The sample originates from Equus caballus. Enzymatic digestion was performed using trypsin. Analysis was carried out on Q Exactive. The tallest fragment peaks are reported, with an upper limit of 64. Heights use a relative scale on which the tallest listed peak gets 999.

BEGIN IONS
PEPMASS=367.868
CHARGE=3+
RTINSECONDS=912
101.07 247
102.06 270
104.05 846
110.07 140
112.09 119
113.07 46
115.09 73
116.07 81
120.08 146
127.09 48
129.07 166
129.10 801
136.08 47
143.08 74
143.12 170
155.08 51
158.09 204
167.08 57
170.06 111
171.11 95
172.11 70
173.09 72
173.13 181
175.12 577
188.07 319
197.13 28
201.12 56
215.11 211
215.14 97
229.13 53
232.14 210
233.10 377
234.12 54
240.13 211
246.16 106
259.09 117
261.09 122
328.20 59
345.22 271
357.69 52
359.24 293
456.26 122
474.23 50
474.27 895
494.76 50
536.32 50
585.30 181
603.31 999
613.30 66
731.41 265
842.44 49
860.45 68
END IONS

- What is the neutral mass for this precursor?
  Multiplying (m/z − 1.00728) by 3 gives a neutral mass of 1100.582 Da.

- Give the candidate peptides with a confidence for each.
  LGAEKEDLAR
Probability: 0.99

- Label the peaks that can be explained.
  101.07 GA-CO internal, 102.06 Imm-E, 112.09 Imm-R-NH3, 129.07 GA internal, 143.12 a2, 158.09 y1-NH3, 171.11 b2, 175.12 y1, 229.13 y2-NH3, 246.16 y2, 357.69 y6-NH3++, 359.24 y3, 456.26 y4-H2O, 474.27 y4, 494.76 y9++, 585.30 y5-H2O, 603.31 y5, 731.41 y6, 842.44 y7-H2O, 860.45 y7

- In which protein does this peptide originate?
  Myocilin (MYOC, F6QKR7), residues 145 to 154.

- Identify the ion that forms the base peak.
  mz=603.31; ion=y5; description=the last 5 residues (EDLAR), charge 1+